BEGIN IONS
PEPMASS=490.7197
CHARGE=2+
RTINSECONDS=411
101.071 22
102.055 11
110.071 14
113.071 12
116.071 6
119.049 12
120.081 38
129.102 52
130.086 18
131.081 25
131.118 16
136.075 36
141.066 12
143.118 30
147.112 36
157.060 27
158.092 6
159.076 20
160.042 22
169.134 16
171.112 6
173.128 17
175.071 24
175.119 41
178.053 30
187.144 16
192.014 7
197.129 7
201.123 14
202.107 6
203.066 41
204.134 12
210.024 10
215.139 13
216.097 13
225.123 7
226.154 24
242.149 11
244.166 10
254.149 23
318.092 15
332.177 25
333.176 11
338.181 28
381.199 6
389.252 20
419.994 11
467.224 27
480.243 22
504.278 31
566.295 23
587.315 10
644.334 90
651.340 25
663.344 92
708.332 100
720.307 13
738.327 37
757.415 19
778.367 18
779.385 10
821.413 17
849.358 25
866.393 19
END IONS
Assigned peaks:
y(1) 175.119
y(2) 338.181
y(3) 467.224
y(4) 566.295
y(5) 663.344
y(5)++ 332.177
y(6) 778.367
b(2) 203.066
b(3) 318.092
y(1)-NH3 158.092
a(2) 175.071
imm. E 102.055
imm. Y 136.075
Proposed sequence: SDDPVEYR, 0.99
PTMs: none
Formula: C41H61N11O17
Calculated mass: 979.4247 Da
Precursor mass error: +0.2 ppm
Share of listed intensity explained: 27%
Bonds covered: 6 of 7
From protein: Gelsolin-related protein of 125 kDa (gnrA, O96923)
Position in protein: 418-425
Neutral mass: 979.425 Da

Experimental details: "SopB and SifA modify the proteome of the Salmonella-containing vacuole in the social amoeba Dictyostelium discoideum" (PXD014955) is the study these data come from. Organisms in this study: Dictyostelium discoideum and Salmonella enterica subsp. enterica serovar Typhimurium str. 14028S. The sample: fraction: gel slice 3. Proteins were proteolysed with trypsin. The instrument was Q Exactive, and the fragmentation method was HCD.